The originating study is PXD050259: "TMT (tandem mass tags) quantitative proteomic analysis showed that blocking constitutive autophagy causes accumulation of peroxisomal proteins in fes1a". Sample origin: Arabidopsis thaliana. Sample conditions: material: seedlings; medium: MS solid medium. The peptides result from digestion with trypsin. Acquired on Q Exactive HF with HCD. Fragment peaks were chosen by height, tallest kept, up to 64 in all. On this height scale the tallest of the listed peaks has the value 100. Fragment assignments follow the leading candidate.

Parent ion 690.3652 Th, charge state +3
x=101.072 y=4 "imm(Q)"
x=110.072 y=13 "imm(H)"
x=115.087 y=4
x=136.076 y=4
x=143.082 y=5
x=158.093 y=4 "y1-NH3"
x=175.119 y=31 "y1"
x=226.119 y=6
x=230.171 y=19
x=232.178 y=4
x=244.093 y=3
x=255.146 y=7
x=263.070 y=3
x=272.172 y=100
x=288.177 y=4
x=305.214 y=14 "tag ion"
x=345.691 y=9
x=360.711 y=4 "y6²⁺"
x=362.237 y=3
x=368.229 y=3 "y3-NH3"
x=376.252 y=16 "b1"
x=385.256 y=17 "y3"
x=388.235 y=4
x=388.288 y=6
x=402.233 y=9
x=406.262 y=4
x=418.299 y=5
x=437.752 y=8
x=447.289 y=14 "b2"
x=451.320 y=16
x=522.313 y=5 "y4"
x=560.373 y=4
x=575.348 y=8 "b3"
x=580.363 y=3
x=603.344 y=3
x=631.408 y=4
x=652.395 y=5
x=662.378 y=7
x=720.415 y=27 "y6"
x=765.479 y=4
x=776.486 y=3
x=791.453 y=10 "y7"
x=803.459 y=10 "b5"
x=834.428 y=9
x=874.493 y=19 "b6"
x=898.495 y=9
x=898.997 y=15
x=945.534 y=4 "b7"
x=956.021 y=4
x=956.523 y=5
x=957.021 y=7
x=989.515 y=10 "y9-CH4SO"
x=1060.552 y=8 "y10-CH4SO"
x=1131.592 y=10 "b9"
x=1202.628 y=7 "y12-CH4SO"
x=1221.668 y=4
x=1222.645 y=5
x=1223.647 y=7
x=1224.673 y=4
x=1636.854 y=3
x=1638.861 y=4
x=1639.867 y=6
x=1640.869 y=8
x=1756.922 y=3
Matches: {"(+304.21)-AAQDIAAADM(+15.99)APTHPIR": "95%"}
Matched intensity: 40%; Bond coverage: 12 of 16; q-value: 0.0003; Neutral mass: 2068.074 Da; Stretches of unproven order: D4-I5, A8-D9, P12-T13, P15-I16